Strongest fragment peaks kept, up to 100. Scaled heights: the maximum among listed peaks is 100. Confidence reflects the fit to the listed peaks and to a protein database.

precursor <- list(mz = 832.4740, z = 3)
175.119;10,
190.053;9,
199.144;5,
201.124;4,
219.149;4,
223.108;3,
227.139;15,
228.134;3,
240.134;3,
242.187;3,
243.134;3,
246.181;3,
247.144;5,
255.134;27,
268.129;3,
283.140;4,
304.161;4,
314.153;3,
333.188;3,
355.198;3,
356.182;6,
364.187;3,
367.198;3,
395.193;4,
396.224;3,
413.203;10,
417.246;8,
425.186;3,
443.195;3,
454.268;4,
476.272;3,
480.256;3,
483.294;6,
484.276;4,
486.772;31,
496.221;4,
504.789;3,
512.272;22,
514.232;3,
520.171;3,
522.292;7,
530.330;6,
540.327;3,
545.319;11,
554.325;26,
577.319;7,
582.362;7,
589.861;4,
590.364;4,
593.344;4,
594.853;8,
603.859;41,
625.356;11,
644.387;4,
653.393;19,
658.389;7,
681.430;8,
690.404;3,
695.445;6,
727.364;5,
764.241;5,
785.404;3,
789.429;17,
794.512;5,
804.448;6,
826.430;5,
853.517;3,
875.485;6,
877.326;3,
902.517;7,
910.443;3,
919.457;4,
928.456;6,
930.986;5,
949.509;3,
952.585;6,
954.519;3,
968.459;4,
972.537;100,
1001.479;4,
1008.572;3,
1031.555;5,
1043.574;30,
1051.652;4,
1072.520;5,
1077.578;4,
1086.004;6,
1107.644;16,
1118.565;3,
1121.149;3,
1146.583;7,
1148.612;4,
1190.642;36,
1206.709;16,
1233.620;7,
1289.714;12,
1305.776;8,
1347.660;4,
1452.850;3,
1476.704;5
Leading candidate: [Delta:H(2)C(2)]-VETGVLKPGTVVVFAPANITTEVK
Match probability: 0.85
Not ruled out: none found
Mods: an acetaldehyde adduct on the N-terminus
Calculated mass: 2494.4047 Da
Error: -1.8 ppm
Matched intensity: 68%
From protein: Elongation factor 1-alpha 1 (eEF1alpha1, P08736)
Observed mass: 2494.400 Da
Residues whose order the peaks leave open: V1-E2, K7-G9, T21-E22, V23-K24
Identified fragments: 199.144 is internal-VV; 201.124 is internal-TV; 219.149 is internal-VF-CO; 227.139 is a2; 228.134 is internal-NI; 240.134 is internal-APA; 242.187 is internal-LK; 246.181 is y2; 247.144 is internal-VF; 255.134 is b2; 283.140 is internal-PAN; 355.198 is internal-PGTV; 356.182 is b3; 395.193 is b4-H2O; 396.224 is internal-PANI; 413.203 is b4; 417.246 is b8-NH3++; 454.268 is b9++; 476.272 is y4; 484.276 is a5; 486.772 is y9++; 504.789 is b10++; 512.272 is b5; 522.292 is y10++; 545.319 is b11-H2O++; 554.325 is b11++; 577.319 is y5; 594.853 is b12-H2O++; 603.859 is b12++; 625.356 is b6; 644.387 is b13-H2O++; 653.393 is b13++; 690.404 is y6; 804.448 is y7; 875.485 is y8; 954.519 is y9-H2O; 972.537 is y9; 1008.572 is b10; 1043.574 is y10; 1107.644 is b11; 1121.149 is y22++; 1190.642 is y11; 1206.709 is b12; 1289.714 is y12; 1305.776 is b13; 1452.850 is b14

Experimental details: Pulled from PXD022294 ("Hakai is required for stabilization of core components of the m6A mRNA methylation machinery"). Source species: Drosophila melanogaster. Experimental condition: strain: S2R+; material: cells; genotype: control knockdown (lacZ dsRNA). Digest: trypsin. Fragmentation by HCD; spectra measured on Q Exactive Plus.